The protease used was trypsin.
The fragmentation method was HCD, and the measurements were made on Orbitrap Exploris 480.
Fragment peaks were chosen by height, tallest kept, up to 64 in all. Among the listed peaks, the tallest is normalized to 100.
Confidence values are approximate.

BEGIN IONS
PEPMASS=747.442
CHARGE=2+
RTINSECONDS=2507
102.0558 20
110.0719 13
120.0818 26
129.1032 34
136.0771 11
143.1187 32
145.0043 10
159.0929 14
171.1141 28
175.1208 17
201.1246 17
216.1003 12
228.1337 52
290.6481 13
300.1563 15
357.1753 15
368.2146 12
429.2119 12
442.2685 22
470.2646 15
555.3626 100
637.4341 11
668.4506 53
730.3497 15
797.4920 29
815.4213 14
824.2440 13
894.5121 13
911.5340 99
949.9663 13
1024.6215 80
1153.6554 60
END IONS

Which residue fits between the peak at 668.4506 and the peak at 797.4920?
Between the peaks lies a gap of 129.0414, matching glutamate (E), for which the residue mass is 129.0426.

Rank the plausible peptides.
GIGLELNELPVLAR, probability 0.99

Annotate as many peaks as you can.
{"175.1208": "y1", "555.3626": "y5", "668.4506": "y6", "797.4920": "y7", "911.5340": "y8", "1024.6215": "y9", "1153.6554": "y10", "171.1141": "b2", "228.1337": "b3", "470.2646": "b5", "894.5121": "y8-NH3", "143.1187": "a2", "442.2685": "a5", "300.1563": "int GLE", "102.0558": "immonium E"}